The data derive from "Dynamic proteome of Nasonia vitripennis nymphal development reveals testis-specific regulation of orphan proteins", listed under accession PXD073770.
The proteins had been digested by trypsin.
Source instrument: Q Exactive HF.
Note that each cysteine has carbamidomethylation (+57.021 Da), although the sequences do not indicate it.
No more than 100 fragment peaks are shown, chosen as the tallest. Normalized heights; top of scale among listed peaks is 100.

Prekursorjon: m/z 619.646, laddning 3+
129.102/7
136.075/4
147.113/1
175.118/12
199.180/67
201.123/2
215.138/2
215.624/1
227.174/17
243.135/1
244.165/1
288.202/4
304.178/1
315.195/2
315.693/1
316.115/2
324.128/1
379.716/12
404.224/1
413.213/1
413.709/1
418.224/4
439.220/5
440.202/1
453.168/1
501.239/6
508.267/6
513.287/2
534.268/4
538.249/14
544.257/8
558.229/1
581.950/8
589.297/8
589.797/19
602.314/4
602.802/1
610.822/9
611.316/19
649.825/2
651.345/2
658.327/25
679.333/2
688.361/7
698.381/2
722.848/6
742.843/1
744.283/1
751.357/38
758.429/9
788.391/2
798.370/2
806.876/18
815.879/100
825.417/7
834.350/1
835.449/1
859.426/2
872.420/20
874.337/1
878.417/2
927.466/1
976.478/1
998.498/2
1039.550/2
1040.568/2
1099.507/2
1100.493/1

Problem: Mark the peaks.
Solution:
175.118	y1+
315.195	y5++
758.429	y6+
379.716	y6++
508.267	y9++
589.797	y10++
658.327	y11++
722.848	y12++
751.357	y13++
501.239	y13+++
815.879	y14++
544.257	y14+++
872.420	y15++
581.950	y15+++
227.174	b2+
679.333	b6+
1099.507	b10+
513.287	y4-NH3+
927.466	y8-NH3+
998.498	y9-NH3+
742.843	y13-NH3++
806.876	y14-H2O++
199.180	a2+
651.345	a6+
215.138	internal IE-CO
243.135	internal IE
316.115	internal EGE
324.128	internal GEH
453.168	internal EGEH
136.075	immonium Y

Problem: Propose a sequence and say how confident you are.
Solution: LIEGEHYAADEVAQRR (near certain, 99%)